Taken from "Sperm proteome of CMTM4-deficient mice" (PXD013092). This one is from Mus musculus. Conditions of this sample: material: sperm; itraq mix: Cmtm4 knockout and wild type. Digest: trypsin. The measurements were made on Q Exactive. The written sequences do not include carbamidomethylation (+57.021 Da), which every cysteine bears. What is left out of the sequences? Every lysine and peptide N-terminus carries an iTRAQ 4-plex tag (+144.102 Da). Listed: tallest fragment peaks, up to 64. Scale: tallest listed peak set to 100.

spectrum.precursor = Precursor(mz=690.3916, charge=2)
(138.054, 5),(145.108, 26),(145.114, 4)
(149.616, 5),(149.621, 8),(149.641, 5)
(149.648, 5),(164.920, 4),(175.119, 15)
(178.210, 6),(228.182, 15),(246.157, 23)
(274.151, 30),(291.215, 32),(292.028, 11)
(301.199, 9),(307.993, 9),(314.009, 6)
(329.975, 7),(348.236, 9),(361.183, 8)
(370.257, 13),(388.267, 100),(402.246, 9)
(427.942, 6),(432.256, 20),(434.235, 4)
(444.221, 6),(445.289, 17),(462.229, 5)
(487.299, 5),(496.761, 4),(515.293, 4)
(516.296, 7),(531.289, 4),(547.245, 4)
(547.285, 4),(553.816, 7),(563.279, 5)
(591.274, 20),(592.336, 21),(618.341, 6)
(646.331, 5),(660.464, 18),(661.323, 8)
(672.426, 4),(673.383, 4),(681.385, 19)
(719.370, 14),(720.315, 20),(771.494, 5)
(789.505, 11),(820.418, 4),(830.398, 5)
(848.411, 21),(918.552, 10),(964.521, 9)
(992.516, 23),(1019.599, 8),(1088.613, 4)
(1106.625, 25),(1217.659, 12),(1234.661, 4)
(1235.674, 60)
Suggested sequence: ESTEEKPK, probability 0.99
PTMs: only the fixed ones
Elemental formula: C51[13C]9H102N13[15N]3O20
Monoisotopic mass: 1378.7669 Da
Precursor mass error: +1.2 ppm
Explained intensity: 55%
Bond coverage: 7 of 7
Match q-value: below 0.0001
Protein: Brain acid soluble protein 1 (Basp1, Q91XV3)
Measured neutral mass: 1378.769 Da
Order not shown by the fragments: none
Ion assignments:
388.267 → y2
291.215 → y1
274.151 → b1
145.108 → cleaved tag
1106.625 → y7
246.157 → a1
992.516 → b6
720.315 → b5
591.274 → b4
681.385 → p-H2O²⁺
660.464 → y3
370.257 → y2-H2O
789.505 → y4
918.552 → y5
964.521 → a6
402.246 → internal-EK
1019.599 → y6
361.183 → b2
553.816 → y7²⁺
444.221 → b3-H2O
563.279 → a4
771.494 → y4-H2O
462.229 → b3
496.761 → b6²⁺
434.235 → a3
531.289 → internal-EEK
1088.613 → y7-H2O